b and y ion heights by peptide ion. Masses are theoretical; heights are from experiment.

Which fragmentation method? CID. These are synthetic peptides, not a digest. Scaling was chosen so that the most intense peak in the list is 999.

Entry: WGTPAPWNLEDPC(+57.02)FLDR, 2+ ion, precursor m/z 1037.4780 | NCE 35
290.146[3] "y2"
345.156[16] "b3"
403.230[21] "y3"
442.208[3] "b4"
513.246[56] "b5"
526.229[1] "y8 2+"
550.298[29] "y4"
582.771[2] "y9 2+"
610.298[8] "b6"
710.329[15] "y5"
781.359[332] "y12 2+"
796.378[19] "b7"
807.382[999] "y6"
816.877[15] "y13 2+"
865.404[810] "y14 2+"
910.421[23] "b8"
922.409[193] "y7"
944.438[22] "y16 2+"
1023.505[23] "b9"
1051.451[121] "y8"
1152.547[27] "b10"
1164.535[96] "y9"
1267.574[399] "b11"
1278.578[86] "y10"
1364.627[3] "b12"
1464.658[17] "y11"
1524.658[8] "b13"
1561.710[345] "y12"
1632.748[24] "y13"
1671.726[6] "b14"
1729.800[24] "y14"
1784.810[11] "b15"
1830.848[2] "y15"
1899.837[20] "b16"

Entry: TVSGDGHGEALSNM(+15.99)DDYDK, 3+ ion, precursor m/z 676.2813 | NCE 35
201.123[17] "b2"
213.105[2] "y3 2+"
262.140[6] "y2"
288.155[6] "b3"
327.646[4] "b7 2+"
328.132[2] "y5 2+"
345.177[1] "b4"
356.156[1] "b8 2+"
401.650[4] "y6 2+"
420.678[2] "b9 2+"
425.203[13] "y3"
456.196[7] "b10 2+"
458.671[18] "y7 2+"
460.204[5] "b5"
502.187[32] "y8 2+"
512.738[11] "b11 2+"
517.225[4] "b6"
540.230[11] "y4"
556.254[5] "b12 2+"
558.729[28] "y9 2+"
594.248[15] "y10 2+"
613.276[49] "b13 2+"
654.284[20] "b7"
655.257[48] "y5"
686.794[2] "b14 2+"
687.280[4] "y12 2+"
711.306[8] "b8"
784.320[13] "y14 2+"
802.292[23] "y6"
840.348[10] "b9"
841.834[12] "y15 2+"
870.344[35] "y16 2+"
911.385[16] "b10"
913.860[999] "y17 2+"
916.335[36] "y7"
940.866[13] "b18 2+"
963.395[4] "y18 2+"
1003.367[45] "y8"
1024.469[23] "b11"
1111.501[2] "b12"
1116.451[6] "y9"
1187.489[3] "y10"
1225.544[1] "b13"
1316.531[1] "y11"
1373.553[1] "y12"

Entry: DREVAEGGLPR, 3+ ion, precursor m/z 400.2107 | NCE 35
136.571[17] "b2 2+"
136.589[17] "y2 2+"
175.119[27] "y1"
193.132[48] "y3 2+"
201.093[91] "b3 2+"
221.642[33] "y4 2+"
250.153[520] "y5 2+"
250.627[520] "b4 2+"
272.135[897] "b2"
272.172[897] "y2"
286.145[334] "b5 2+"
314.674[306] "y6 2+"
350.193[8] "y7 2+"
350.667[999] "b6 2+"
379.177[527] "b7 2+"
385.256[237] "y3"
401.178[1] "b3"
407.688[71] "b8 2+"
442.277[503] "y4"
464.230[265] "b9 2+"
464.248[265] "y9 2+"
499.299[985] "y5"
500.246[531] "b4"
542.299[7] "y10 2+"
571.283[578] "b5"
628.341[125] "y6"
699.378[13] "y7"
700.326[334] "b6"
757.348[25] "b7"
798.447[1] "y8"
814.369[53] "b8"
927.453[3] "b9"
927.489[3] "y9"

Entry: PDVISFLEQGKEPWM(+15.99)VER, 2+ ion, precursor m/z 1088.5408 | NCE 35
304.162[1] "y2"
312.155[40] "b3"
403.230[53] "y3"
425.239[81] "b4"
512.271[71] "b5"
550.265[46] "y4"
574.282[9] "y9 2+"
638.311[16] "y10 2+"
659.340[98] "b6"
672.346[28] "b12 2+"
702.832[14] "y11 2+"
720.872[7] "b13 2+"
736.345[26] "y5"
759.375[23] "y12 2+"
772.424[112] "b7"
813.912[20] "b14 2+"
832.909[33] "y13 2+"
833.397[999] "y6"
887.429[17] "b15 2+"
901.467[293] "b8"
962.440[339] "y7"
1001.485[29] "b17 2+"
1029.525[221] "b9"
1040.014[132] "y17 2+"
1086.547[4] "b10"
1090.535[4] "y8"
1147.556[334] "y9"
1214.642[227] "b11"
1275.615[196] "y10"
1343.684[511] "b12"
1404.658[195] "y11"
1517.742[119] "y12"
1626.816[46] "b14"
1664.810[35] "y13"
1751.842[54] "y14"
1773.852[8] "b15"
1864.926[12] "y15"
1872.920[11] "b16"

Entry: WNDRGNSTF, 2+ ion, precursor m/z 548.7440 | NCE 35
166.086[254] "y1"
267.134[230] "y2"
301.130[46] "b2"
315.143[97] "b5 2+"
341.169[77] "y6 2+"
354.166[93] "y3"
372.165[51] "b6 2+"
415.681[230] "b7 2+"
416.156[204] "b3"
455.704[113] "y8 2+"
466.204[999] "b8 2+"
468.209[135] "y4"
525.230[127] "y5"
572.258[75] "b4"
629.279[33] "b5"
681.331[136] "y6"
743.322[178] "b6"
796.358[190] "y7"
830.354[159] "b7"
910.401[100] "y8"
931.402[215] "b8"

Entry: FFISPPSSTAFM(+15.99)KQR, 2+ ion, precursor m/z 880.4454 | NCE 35
295.144[48] "b2"
303.178[10] "y2"
408.228[29] "b3"
431.272[17] "y3"
449.234[3] "y7 2+"
492.750[8] "y8 2+"
495.260[40] "b4"
536.266[10] "y9 2+"
578.308[27] "y4"
584.793[76] "y10 2+"
592.313[28] "b5"
633.319[999] "y11 2+"
676.835[408] "y12 2+"
689.366[11] "b6"
725.376[40] "y5"
729.360[15] "b13 2+"
733.377[142] "y13 2+"
776.398[13] "b7"
793.390[8] "b14 2+"
796.413[30] "y6"
806.911[41] "y14 2+"
863.430[84] "b8"
897.461[41] "y7"
964.477[12] "b9"
984.493[35] "y8"
1035.515[13] "b10"
1071.525[42] "y9"
1168.578[139] "y10"
1182.583[9] "b11"
1265.631[418] "y11"
1329.618[3] "b12"
1352.663[101] "y12"
1457.713[10] "b13"
1465.747[17] "y13"
1585.772[28] "b14"
1612.815[3] "y14"

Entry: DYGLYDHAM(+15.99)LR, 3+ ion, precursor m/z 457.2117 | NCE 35
175.119[7] "y1"
279.098[143] "b2"
288.203[5] "y2"
322.171[29] "y5 2+"
336.119[29] "b3"
379.684[31] "y6 2+"
435.238[10] "y3"
449.203[34] "b4"
461.216[40] "y7 2+"
468.198[1] "b8 2+"
506.276[14] "y4"
517.758[96] "y8 2+"
546.269[999] "y9 2+"
598.258[2] "b10 2+"
612.266[5] "b5"
627.800[6] "y10 2+"
643.334[6] "y5"
727.293[2] "b6"
758.361[3] "y6"
921.425[1] "y7"

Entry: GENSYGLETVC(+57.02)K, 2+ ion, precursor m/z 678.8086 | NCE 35
301.114[31] "b3"
307.143[170] "y2"
375.197[3] "y6 2+"
388.146[71] "b4"
403.707[6] "y7 2+"
406.212[77] "y3"
485.239[14] "y8 2+"
507.260[315] "y4"
528.755[8] "y9 2+"
551.210[170] "b5"
608.231[26] "b6"
636.302[347] "y5"
650.298[10] "y11 2+"
721.315[77] "b7"
749.386[124] "y6"
806.408[999] "y7"
850.358[90] "b8"
951.405[51] "b9"
969.471[307] "y8"
1050.474[71] "b10"
1056.503[132] "y9"
1170.546[60] "y10"
1210.505[64] "b11"

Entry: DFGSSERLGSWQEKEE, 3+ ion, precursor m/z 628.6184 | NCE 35
203.103[1] "y3 2+"
263.103[63] "b2"
277.103[5] "y2"
320.124[16] "b3"
331.653[5] "y5 2+"
390.170[5] "b7 2+"
405.198[13] "y3"
407.156[22] "b4"
424.693[11] "y6 2+"
446.712[4] "b8 2+"
468.209[9] "y7 2+"
475.222[10] "b9 2+"
494.188[5] "b5"
496.720[9] "y8 2+"
518.738[9] "b10 2+"
534.241[38] "y4"
553.262[10] "y9 2+"
611.778[42] "b11 2+"
631.312[1] "y10 2+"
662.299[36] "y5"
675.807[21] "b12 2+"
695.833[39] "y11 2+"
739.350[138] "y12 2+"
740.329[43] "b13 2+"
779.332[7] "b7"
782.866[99] "y13 2+"
804.376[21] "b14 2+"
811.376[999] "y14 2+"
848.378[11] "y6"
868.897[139] "b15 2+"
892.416[8] "b8"
935.411[11] "y7"
949.437[7] "b9"
992.432[9] "y8"
1036.469[8] "b10"
1105.516[2] "y9"
1222.549[3] "b11"
1350.607[1] "b12"
1479.650[1] "b13"

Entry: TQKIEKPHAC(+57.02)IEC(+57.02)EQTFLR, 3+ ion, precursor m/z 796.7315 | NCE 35
230.114[32] "b2"
236.150[5] "b4 2+"
288.203[34] "y2"
358.208[73] "b3"
364.719[17] "b6 2+"
397.214[9] "y6 2+"
413.245[24] "b7 2+"
435.271[52] "y3"
471.293[192] "b4"
477.229[28] "y7 2+"
481.775[37] "b8 2+"
517.293[76] "b9 2+"
536.319[58] "y4"
598.292[40] "y9 2+"
600.335[359] "b5"
653.850[124] "b11 2+"
664.378[162] "y5"
713.826[208] "y11 2+"
718.372[111] "b12 2+"
728.430[237] "b6"
782.356[362] "y12 2+"
793.420[10] "y6"
825.483[32] "b7"
830.882[445] "y13 2+"
862.908[36] "b14 2+"
894.930[380] "y14 2+"
953.451[249] "y7"
959.451[473] "y15 2+"
962.542[59] "b8"
977.461[38] "b16 2+"
1015.993[999] "y16 2+"
1033.579[88] "b9"
1050.996[88] "b17 2+"
1080.040[930] "y17 2+"
1082.494[269] "y8"
1107.538[102] "b18 2+"
1144.070[39] "y18 2+"
1195.578[93] "y9"
1306.694[24] "b11"
1355.608[105] "y10"
1426.645[83] "y11"
1435.736[11] "b12"
1563.704[4] "y12"
1660.757[28] "y13"

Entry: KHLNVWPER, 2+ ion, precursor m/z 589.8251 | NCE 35
175.119[26] "y1"
247.148[2] "b4 2+"
266.161[36] "b2"
294.150[3] "y4 2+"
304.162[7] "y2"
379.245[30] "b3"
401.214[95] "y3"
438.248[7] "b7 2+"
457.248[14] "y7 2+"
493.288[8] "b4"
525.778[999] "y8 2+"
686.362[48] "y5"
778.436[44] "b6"
800.405[226] "y6"
875.489[7] "b7"
913.489[225] "y7"
1004.531[47] "b8"
1050.548[70] "y8"

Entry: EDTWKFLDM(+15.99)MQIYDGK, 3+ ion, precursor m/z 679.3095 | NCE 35
204.134[64] "y2"
245.077[80] "b2"
298.158[197] "y5 2+"
319.161[129] "y3"
346.124[46] "b3"
362.187[161] "y6 2+"
404.187[65] "b6 2+"
427.707[134] "y7 2+"
482.225[772] "y4"
501.225[334] "y8 2+"
518.243[108] "b8 2+"
532.204[224] "b4"
558.739[579] "y9 2+"
591.760[300] "b9 2+"
595.309[999] "y5"
615.281[883] "y10 2+"
660.299[969] "b5"
688.815[198] "y11 2+"
721.310[294] "b11 2+"
723.367[641] "y6"
752.862[426] "y12 2+"
777.852[301] "b12 2+"
807.367[149] "b6"
845.902[553] "y13 2+"
854.408[470] "y7"
859.384[250] "b13 2+"
896.426[834] "y14 2+"
916.897[215] "b14 2+"
920.451[163] "b7"
945.408[299] "b15 2+"
953.939[161] "y15 2+"
1001.443[108] "y8"
1035.478[83] "b8"
1116.470[173] "y9"
1182.514[83] "b9"
1229.554[113] "y10"
1313.554[7] "b10"